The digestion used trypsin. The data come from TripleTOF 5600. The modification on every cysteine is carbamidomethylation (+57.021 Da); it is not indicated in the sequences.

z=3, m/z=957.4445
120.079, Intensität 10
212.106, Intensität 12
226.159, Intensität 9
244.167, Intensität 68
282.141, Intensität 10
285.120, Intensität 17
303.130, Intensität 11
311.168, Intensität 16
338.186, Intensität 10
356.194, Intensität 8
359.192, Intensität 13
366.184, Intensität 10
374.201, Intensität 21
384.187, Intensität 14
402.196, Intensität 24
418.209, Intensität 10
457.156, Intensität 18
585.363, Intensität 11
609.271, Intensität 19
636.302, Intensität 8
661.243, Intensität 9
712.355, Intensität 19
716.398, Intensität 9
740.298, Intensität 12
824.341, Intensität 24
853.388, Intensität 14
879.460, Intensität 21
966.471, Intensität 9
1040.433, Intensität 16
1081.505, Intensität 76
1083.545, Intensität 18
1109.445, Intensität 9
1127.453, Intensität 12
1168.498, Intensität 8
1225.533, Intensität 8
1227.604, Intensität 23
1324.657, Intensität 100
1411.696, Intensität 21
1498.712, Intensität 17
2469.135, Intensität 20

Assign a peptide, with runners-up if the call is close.
GSTGVPNVGPEDDFSSPGSGFYMLLDPK, 0.99

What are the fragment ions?
244.167 y2
359.192 y3
585.363 y5
716.398 y6
879.460 y7
1083.545 y9
1227.604 y11
1324.657 y12
1411.696 y13
1498.712 y14
2469.135 y23
303.130 b4
402.196 b5
712.355 b8
1225.533 b13
285.120 b4-H2O
384.187 b5-H2O
374.201 a5
311.168 int(VPN)
457.156 int(PEDD)
120.079 imm F